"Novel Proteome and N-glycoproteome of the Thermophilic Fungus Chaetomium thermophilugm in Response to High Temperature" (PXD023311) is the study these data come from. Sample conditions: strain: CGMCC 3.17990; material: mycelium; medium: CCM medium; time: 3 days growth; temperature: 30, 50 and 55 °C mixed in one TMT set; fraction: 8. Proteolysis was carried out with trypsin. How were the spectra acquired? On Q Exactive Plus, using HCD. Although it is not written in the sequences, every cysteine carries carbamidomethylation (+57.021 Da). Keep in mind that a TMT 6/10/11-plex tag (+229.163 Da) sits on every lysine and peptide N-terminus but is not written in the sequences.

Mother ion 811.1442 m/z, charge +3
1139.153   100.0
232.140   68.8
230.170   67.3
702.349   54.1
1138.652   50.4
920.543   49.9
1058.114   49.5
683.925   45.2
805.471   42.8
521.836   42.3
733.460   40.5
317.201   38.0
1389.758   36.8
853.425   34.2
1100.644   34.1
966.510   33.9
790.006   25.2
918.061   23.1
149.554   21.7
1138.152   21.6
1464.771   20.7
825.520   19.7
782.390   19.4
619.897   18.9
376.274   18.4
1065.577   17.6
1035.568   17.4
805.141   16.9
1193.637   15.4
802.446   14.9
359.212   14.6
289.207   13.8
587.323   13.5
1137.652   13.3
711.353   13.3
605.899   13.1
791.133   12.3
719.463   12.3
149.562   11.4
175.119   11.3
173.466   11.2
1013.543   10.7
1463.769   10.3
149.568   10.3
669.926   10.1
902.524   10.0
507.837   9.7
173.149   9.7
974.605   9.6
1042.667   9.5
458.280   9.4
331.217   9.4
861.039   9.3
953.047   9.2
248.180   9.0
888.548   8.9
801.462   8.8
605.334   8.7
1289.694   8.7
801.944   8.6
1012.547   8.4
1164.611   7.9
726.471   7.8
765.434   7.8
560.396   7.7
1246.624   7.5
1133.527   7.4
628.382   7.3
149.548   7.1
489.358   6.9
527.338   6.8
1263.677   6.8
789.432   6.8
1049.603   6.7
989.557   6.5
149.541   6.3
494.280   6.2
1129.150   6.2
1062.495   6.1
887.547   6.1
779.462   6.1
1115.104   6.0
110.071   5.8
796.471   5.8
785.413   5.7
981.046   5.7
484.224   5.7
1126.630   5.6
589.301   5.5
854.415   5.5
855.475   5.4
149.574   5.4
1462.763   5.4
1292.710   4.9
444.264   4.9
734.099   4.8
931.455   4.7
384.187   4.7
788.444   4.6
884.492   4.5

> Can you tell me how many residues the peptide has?
20 residues long.

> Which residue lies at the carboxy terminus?
Arginine [R].

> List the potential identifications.
SPLTGKPVQVIAAGGIHN[+0.9840]GR
Confidence: 99%

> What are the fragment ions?
232.140 [y2]; 230.170 [whole tag]; 1058.114 [y19^2]; 683.925 [b9^2]; 805.471 [parent-NH3^3]; 521.836 [b6^2]; 733.460 [b10^2]; 317.201 [b1]; 1389.758 [y14]; 853.425 [y9]; 1100.644 [b18^2]; 966.510 [y10]; 790.006 [b11^2]; 918.061 [b15^2]; 825.520 [b12^2]; 782.390 [y8]; 619.897 [b8^2]; 1065.577 [y11]; 805.141 [parent-H2O^3]; 1193.637 [y12]; 289.207 [a1]; 711.353 [y7]; 175.119 [y1]; 902.524 [y16^2]; 974.605 [b16^2]; 1042.667 [b6]; 861.039 [b13^2]; 953.047 [y17^2]; 726.471 [internal PLTGK]; 628.382 [b4]; 527.338 [b3]; 1049.603 [y19-NH3^2]; 1129.150 [b19^2]; 110.071 [imm(H)]; 484.224 [y4]; 1292.710 [y13]

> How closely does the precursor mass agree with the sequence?
The calculated value is m/z 811.1444, and the resulting error is -0.2 ppm.